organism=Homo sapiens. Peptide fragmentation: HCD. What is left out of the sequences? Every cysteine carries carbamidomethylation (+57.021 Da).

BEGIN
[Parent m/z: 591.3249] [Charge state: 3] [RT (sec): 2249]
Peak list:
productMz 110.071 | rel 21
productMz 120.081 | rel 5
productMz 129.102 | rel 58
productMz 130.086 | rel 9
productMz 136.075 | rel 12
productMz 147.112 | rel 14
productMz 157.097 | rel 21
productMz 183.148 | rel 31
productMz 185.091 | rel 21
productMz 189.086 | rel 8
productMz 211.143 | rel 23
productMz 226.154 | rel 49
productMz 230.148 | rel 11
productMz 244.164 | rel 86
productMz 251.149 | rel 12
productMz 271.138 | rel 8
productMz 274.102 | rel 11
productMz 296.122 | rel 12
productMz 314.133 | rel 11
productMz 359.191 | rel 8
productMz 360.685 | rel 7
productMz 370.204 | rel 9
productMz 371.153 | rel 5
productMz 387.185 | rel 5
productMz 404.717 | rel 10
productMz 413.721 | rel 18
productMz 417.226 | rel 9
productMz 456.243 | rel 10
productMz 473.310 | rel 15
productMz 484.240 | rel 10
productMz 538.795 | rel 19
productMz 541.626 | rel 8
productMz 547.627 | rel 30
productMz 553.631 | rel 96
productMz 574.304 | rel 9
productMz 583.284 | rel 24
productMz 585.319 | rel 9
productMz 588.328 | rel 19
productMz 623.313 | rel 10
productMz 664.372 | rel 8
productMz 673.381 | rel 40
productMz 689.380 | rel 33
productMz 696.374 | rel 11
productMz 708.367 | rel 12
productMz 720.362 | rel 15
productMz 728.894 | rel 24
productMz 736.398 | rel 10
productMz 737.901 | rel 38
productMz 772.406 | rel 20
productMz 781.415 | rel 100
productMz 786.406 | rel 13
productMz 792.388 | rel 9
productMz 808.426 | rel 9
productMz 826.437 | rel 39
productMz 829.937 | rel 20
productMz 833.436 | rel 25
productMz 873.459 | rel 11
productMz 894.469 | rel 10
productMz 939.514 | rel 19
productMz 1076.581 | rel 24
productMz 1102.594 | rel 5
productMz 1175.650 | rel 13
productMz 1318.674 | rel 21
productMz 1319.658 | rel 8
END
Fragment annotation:
mz,ion
147.11,y1
244.16,y2
473.31,y4
689.38,y6
826.44,y7
413.72,y7^2
939.51,y8
1076.58,y9
538.80,y9^2
1175.65,y10
588.33,y10^2
673.38,y12^2
737.90,y13^2
781.42,y14^2
829.94,y15^2
553.63,y15^3
211.14,b2
484.24,b5
417.23,b8^2
129.10,y1-H2O
130.09,y1-NH3
226.15,y2-H2O
808.43,y7-H2O
404.72,y7-H2O^2
664.37,y12-H2O^2
728.89,y13-H2O^2
772.41,y14-H2O^2
183.15,a2
456.24,a5
585.32,p-H2O^3
157.10,int PS-CO
185.09,int PS
230.15,int TK
251.15,int HL
274.10,int SEG
296.12,int PSE-H2O
314.13,int PSE
359.19,int ETK
371.15,int PSEG
387.19,int SEGI
110.07,immonium H
Peptide: LPSEGIVHLHSETKPK
Est. probability: 0.99
Alternative assignments: nothing close
Backbone bonds with an ion: 13 of 15
From protein: Testis-expressed protein 9 (TEX9, Q8N6V9)
Residues: 91-106
Order not fixed by the main ion series: S11-E12, T13-K14